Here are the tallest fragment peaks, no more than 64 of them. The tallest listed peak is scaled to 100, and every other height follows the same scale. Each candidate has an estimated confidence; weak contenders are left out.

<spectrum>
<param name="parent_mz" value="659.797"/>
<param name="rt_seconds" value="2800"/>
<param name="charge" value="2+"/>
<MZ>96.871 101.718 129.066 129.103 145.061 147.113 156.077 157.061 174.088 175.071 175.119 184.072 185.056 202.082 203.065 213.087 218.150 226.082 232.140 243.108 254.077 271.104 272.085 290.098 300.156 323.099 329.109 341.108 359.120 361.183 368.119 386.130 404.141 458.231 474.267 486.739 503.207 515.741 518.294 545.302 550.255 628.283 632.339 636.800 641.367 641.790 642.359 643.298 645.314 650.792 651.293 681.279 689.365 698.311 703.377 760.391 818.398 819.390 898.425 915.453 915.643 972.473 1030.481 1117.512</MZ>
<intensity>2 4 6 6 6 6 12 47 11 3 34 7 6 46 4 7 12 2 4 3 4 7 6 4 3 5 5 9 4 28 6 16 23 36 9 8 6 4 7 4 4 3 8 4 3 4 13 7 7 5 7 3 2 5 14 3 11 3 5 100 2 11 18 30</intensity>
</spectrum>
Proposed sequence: (cam)-GSSDPDANSNVAK (confidence 0.70)
Explained peaks: 147.113 = y(1) | 218.150 = y(2) | 518.294 = y(5) | 632.339 = y(6) | 703.377 = y(7) | 818.398 = y(8) | 915.453 = y(9) | 458.231 = y(9)++ | 1030.481 = y(10) | 515.741 = y(10)++ | 1117.512 = y(11) | 202.082 = b(2) | 404.141 = b(4) | 129.103 = y(1)-H2O | 898.425 = y(9)-NH3 | 550.255 = y(11)-H2O++ | 184.072 = b(2)-H2O | 271.104 = b(3)-H2O | 386.130 = b(4)-H2O | 174.088 = a(2) | 650.792 = parent-H2O++ | 157.061 = internal-SS-H2O | 175.071 = internal-SS | 185.056 = internal-SD-H2O | 203.065 = internal-SD | 213.087 = internal-DP | 272.085 = internal-SSD-H2O | 290.098 = internal-SSD | 651.293 = parent-H2O++ isotope

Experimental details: Proteins extracted in 2% SDC with sonication, reduced, alkylated and digested twice with trypsin, desalted on C18 tips; label-free reverse-phase nanoLC (180 min gradient) on a Q Exactive Plus, positive mode, top-10 HCD. Sample conditions: organism: Synechococcus; treatment: cyanophage infection. Digestion was done with trypsin. Tandem mass spectra were obtained by HCD.